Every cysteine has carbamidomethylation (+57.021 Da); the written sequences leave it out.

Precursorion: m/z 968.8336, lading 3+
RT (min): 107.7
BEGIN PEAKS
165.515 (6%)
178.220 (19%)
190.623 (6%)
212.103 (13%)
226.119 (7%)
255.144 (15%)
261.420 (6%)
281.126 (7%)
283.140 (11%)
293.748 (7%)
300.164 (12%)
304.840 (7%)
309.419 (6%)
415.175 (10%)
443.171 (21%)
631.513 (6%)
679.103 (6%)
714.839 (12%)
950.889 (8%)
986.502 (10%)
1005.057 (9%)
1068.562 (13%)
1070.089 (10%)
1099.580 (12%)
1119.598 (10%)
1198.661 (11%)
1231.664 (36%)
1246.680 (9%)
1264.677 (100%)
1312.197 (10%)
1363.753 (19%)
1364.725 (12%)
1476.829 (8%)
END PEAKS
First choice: GPGACPQVEGLAGPHLVPVGWESHLALR - 0.90
Elemental formula: C130H202N38O36S
Precursor error: -2.6 ppm
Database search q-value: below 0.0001
Source protein: Plexin-B3 (PLXNB3, Q9ULL4)
Position in protein: 677-704
Taxon: Homo sapiens
Marked peaks:
| m/z | ion |
|---|---|
| 212.103 | b3 |
| 226.119 | internal PQ |
| 255.144 | a4 |
| 283.140 | b4 |
| 415.175 | a5 |
| 443.171 | b5 |
| 714.839 | b15^2 |
| 1005.057 | y19^2 |
| 1068.562 | y9 |
| 1231.664 | y23^2 |
| 1246.680 | y11-18 |
| 1264.677 | y11 |
| 1363.753 | y12 |
| 1476.829 | y13 |

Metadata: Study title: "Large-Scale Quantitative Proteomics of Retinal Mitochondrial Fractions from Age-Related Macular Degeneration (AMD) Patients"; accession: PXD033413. In terms of species, the sample is from Homo sapiens. Experimental condition: material: retinal pigment epithelium, organelle-enriched fraction; clinical group: early AMD (Minnesota Grading System stage 2). Peptides were generated by digestion with trypsin. The peptides were measured on Orbitrap Fusion Lumos.